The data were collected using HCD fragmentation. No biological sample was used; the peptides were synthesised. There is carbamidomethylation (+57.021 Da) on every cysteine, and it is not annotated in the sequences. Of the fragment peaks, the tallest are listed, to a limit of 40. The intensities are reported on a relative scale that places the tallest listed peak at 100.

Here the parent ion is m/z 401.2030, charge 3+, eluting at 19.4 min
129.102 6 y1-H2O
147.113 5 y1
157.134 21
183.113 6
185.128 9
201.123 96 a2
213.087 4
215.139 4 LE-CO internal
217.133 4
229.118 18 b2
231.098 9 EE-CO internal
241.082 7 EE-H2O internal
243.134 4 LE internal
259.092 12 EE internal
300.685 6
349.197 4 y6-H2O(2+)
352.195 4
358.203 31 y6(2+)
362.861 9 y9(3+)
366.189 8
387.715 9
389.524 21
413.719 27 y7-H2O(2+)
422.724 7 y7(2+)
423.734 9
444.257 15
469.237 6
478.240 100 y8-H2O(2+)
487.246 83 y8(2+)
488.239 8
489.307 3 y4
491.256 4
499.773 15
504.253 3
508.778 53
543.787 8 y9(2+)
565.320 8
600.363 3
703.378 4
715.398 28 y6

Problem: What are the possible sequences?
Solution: DLEEPEKVDK (99%)